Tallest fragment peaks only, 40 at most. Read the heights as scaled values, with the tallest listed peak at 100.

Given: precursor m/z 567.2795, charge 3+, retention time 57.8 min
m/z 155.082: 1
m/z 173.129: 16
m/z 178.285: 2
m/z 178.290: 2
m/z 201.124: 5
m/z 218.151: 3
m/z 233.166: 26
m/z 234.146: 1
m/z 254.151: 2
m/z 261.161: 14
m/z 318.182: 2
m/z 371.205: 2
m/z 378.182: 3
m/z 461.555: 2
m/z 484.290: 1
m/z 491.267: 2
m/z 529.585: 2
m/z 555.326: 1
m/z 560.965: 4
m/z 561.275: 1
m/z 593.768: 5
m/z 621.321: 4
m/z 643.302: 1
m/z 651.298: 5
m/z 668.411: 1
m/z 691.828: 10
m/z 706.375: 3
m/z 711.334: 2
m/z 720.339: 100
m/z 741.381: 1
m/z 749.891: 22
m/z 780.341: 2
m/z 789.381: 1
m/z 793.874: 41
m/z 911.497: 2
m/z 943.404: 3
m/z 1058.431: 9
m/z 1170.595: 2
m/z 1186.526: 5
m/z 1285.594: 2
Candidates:
  IFGPVKDYEC(+57.02)LC(+71.04)GK - 0.75
Precursor neutral mass: 1698.817 Da
Ion assignments:
378.182 y3
491.267 y4
651.298 y5
780.341 y6
943.404 y7
1058.431 y8
1186.526 y9
593.768 y9++
1285.594 y10
643.302 y10++
691.828 y11++
461.555 y11+++
720.339 y12++
793.874 y13++
529.585 y13+++
261.161 b2
318.182 b3
711.334 y12-H2O++
233.166 a2
561.275 precursor-H2O+++
155.082 GP internal
254.151 GPV internal

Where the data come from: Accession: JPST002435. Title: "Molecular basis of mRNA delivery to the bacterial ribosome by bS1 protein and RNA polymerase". Sampled organism(s): Escherichia coli. Sample details: fraction: peptide SEC fraction 10. The proteins had been digested by trypsin. For these measurements the instrument was Orbitrap Fusion Lumos and fragmentation was done by HCD.